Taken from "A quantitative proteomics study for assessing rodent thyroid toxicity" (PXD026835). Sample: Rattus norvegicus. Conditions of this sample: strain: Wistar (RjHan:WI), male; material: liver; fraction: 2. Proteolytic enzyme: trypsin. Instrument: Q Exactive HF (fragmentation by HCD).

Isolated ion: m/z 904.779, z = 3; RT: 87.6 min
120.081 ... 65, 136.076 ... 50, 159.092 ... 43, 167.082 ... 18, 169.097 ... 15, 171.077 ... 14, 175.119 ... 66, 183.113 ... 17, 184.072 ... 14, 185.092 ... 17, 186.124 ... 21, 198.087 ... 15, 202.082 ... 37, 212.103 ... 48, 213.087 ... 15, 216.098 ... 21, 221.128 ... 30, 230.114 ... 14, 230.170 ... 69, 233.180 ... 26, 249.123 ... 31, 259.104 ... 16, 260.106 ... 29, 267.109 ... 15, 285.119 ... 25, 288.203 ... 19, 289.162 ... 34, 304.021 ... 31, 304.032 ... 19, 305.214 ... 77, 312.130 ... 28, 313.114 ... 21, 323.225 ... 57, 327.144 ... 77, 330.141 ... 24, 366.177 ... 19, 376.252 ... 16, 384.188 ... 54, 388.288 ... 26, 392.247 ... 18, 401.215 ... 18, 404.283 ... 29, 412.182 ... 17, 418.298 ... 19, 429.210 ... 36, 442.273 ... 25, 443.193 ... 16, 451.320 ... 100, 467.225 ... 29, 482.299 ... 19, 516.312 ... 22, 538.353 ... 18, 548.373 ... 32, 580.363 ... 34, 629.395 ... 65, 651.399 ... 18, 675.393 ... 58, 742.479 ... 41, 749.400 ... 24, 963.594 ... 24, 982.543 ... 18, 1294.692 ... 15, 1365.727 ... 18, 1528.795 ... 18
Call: AGSNVMQTFTFYASEDK(+304.21)LENR
Probability correct: 0.90
Runners-up: n/a
Matched intensity: 30%; Neutral mass: 2711.315 Da; Residues whose order the peaks leave open: A1-S3, M6-F11, S14-D16, K17-E19
Fragment matches: 120.08 imm F; 136.08 imm Y; 175.12 y1; 198.09 b3-H2O; 216.10 b3; 259.10 int(GSN); 289.16 y2; 305.21 tag ion; 312.13 b4-H2O; 313.11 b4-NH3; 330.14 b4; 401.22 a5; 412.18 b5-NH3; 429.21 b5; 482.30 y5++; 963.59 y5; 1294.69 y8; 1365.73 y9; 1528.80 y10